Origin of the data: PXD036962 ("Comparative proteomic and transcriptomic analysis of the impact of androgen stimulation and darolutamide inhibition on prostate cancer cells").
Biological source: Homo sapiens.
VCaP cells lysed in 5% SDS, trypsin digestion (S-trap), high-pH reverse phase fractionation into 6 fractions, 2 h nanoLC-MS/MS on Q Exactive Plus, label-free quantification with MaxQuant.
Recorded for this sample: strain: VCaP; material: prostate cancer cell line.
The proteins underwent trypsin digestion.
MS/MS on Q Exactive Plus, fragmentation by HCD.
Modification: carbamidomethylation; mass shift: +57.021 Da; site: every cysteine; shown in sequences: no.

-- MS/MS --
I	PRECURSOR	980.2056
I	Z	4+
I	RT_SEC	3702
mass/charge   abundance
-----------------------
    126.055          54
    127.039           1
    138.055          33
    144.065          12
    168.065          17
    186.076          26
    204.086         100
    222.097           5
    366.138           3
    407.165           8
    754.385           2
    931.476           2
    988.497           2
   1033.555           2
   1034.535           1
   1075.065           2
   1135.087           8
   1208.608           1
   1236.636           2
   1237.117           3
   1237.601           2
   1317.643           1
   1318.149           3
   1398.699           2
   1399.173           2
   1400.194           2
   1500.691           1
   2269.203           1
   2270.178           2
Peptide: no reliable match
Observed mass: 3916.793 Da